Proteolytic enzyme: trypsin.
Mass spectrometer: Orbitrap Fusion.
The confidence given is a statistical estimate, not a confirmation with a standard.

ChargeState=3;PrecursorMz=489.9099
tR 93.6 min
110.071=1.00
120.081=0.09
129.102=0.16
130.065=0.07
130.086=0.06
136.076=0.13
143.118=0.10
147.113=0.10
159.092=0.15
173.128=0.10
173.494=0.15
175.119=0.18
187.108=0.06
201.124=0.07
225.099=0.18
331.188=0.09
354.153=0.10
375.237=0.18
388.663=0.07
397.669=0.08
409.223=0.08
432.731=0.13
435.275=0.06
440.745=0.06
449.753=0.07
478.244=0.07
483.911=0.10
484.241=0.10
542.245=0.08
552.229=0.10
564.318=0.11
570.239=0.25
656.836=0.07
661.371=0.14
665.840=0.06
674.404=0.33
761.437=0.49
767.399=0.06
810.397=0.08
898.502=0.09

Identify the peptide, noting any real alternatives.
1. HSALC[+58.0055]HSWLSLR (prob. 0.99)

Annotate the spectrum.
y1 +R = 175.119, y3 +SL = 375.237, y5 +WL = 674.404, y6 +S = 761.437, y7 +H = 898.502, y7(2+) = 449.753, y11(2+) = 665.840, b2 +HS = 225.099, b4 +AL = 409.223, b5 +C[+58.0055] = 570.239, b6(2+) +H = 354.153, b7(2+) +S = 397.669, y7-H2O(2+) = 440.745, y11-H2O(2+) = 656.836, b5-H2O = 552.229, b7-H2O(2+) = 388.663, a5 = 542.245, prec-H2O(3+) = 483.911, prec-NH3(3+) = 484.241, internal LS-CO = 173.128, internal LS = 201.124, immonium H = 110.071, immonium W = 159.092

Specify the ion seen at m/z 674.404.
The peak at m/z 674.404 comes from y5, that is, the last 5 residues (WLSLR), charge 1+.

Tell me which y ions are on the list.
y1, y3, y5, y6, y7 and y11.